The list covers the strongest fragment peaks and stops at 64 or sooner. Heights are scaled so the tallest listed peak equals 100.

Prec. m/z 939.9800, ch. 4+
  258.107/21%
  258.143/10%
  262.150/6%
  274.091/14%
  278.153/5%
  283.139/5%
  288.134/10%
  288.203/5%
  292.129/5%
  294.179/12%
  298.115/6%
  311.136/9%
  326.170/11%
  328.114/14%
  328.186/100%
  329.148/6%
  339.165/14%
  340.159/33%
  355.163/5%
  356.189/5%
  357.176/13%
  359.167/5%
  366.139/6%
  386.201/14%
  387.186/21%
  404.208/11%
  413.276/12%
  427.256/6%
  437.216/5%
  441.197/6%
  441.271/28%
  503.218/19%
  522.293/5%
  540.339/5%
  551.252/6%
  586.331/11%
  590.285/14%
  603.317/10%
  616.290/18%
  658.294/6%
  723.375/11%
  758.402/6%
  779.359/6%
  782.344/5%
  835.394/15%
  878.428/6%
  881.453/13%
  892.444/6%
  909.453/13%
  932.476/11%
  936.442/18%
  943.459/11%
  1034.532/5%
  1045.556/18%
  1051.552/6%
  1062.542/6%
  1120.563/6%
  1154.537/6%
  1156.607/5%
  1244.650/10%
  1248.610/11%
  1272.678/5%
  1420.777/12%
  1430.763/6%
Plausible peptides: {"LVDLVWGSERPPVPNQPIYALQEAFTGSTWQEK isolated at M+1": "80%"}
Ion assignments:
404.208,y3 +QEK
590.285,y4 +W
835.394,y7 +GST
936.442,y8 +T
1154.537,y10 +AF
328.186,b3 +LVD
441.271,b4 +L
540.339,b5 +V
258.143,y2-H2O
386.201,y3-H2O
387.186,y3-NH3
1430.763,b13-H2O
413.276,a4
294.179,int. PPV
340.159,int. PNQ
427.256,int. VDLV
437.216,int. PNQP

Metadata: The biological source of the sample is Homo sapiens. Conditions of this sample: material: urinary exosomes. MS2 fragmentation method: HCD.